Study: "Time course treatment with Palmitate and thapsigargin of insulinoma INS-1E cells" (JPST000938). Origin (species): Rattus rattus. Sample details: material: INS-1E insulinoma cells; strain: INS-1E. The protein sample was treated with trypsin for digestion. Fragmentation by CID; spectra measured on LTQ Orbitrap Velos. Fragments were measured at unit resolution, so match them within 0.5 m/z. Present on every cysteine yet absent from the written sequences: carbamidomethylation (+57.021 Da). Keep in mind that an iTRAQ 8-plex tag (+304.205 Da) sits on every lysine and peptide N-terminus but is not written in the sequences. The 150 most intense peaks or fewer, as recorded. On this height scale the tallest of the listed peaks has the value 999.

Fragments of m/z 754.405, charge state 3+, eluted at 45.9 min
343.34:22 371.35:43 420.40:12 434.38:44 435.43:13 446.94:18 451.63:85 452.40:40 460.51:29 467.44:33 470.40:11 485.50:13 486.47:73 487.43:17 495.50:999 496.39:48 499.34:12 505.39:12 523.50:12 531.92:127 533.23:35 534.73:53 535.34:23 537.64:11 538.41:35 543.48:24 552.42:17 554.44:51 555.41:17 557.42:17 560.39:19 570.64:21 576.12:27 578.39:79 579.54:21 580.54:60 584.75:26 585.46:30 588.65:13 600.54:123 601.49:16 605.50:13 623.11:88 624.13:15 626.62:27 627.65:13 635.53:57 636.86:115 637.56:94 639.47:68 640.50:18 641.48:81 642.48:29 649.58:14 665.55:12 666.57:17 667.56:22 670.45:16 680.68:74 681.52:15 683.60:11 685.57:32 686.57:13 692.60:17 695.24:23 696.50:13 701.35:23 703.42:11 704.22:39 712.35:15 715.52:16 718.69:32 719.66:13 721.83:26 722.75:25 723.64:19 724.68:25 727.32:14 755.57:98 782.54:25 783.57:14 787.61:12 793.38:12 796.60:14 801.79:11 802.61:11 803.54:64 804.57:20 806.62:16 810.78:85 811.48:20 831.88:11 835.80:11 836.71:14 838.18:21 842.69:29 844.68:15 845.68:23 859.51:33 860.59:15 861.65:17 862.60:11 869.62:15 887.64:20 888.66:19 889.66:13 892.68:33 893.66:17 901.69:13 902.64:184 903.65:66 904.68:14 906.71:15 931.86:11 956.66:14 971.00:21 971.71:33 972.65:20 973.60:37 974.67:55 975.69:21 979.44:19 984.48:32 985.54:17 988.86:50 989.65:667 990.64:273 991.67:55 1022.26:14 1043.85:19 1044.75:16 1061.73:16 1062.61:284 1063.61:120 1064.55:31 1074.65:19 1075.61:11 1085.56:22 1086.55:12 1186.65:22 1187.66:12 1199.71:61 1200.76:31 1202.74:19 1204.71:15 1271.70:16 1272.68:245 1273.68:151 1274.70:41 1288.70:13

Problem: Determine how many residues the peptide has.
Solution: The peptide has 15 residues.

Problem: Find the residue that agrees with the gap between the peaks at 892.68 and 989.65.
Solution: The difference is 96.97, which corresponds to proline (P), residue mass 97.05.

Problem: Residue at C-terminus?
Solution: Residue: lysine (K).

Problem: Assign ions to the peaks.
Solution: y2+ +SK at 538.41, y5+ +PEQ at 892.68, y6+ +P at 989.65, y6++ at 495.50, y8+ +PI at 1199.71, y8++ at 600.54, y12++ at 842.69, b3+ +DSA at 578.39, b5+ +PQ at 803.54, b6+ +V at 902.64, b7+ +C at 1062.61, b7++ at 531.92, b9+ +PI at 1272.68, b9++ at 636.86, y1-NH3+ at 434.38, y1-NH3+ M+1 at 435.43, b3+ M+1 at 579.54, b5+ M+1 at 804.57, y5+ M+1 at 893.66, b6+ M+1 at 903.65, y6+ M+1 at 990.64, b7+ M+1 at 1063.61, y8+ M+1 at 1200.76, b9+ M+1 at 1273.68

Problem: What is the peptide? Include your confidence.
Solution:
- DSAPQVCPIPPEQSK - 99%

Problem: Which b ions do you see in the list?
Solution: b3, b5, b6, b7 and b9.

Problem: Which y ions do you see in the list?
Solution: y2, y5, y6, y8 and y12.